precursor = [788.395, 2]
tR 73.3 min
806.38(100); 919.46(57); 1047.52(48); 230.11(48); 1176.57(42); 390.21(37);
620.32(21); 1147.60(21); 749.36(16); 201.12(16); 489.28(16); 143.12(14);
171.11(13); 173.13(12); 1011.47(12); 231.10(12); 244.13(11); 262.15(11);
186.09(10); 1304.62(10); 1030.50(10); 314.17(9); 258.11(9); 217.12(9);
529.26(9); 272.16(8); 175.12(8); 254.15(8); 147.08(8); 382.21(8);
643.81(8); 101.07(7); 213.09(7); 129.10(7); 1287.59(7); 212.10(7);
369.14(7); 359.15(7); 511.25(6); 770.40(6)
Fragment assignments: y1 +R 175.12; y2 +S 262.15; y4 +GA 390.21; y5 +V 489.28; y6 +M 620.32; y7 +E 749.36; y8 +G 806.38; y9 +L 919.46; y10 +Q 1047.52; y11 +E 1176.57; y12 +Q 1304.62; b2 +GL 171.11; b3 +T 272.16; b5 +QE 529.26; y10-NH3 1030.50; y12-NH3 1287.59; y12-H2O^2 643.81; b3-H2O 254.15; b4-H2O 382.21; b5-H2O 511.25; a2 143.12; internal TQ-H2O 212.10; internal TQ 230.11; internal QE 258.11; internal TQE 359.15; immonium Q 101.07
Possible sequences:
#1 GLTQEQLGEMVGASR	99%
Mods: none | Monoisotopic mass: 1574.7723 Da | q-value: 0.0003 | Organism: Blautia producta | Measured neutral mass: 1574.775 Da

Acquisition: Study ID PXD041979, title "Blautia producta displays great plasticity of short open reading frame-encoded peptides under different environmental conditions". The material is from Blautia producta ATCC 27340 = DSM 2950. Sample conditions: strain: DSM 2950; genome: CP039126; material: cells; time: exponential phase; medium: YCFA; extract: low-molecular-weight fraction, basic depletion (ACN/TEAB). Digestion enzyme: trypsin. Fragmentation method: HCD.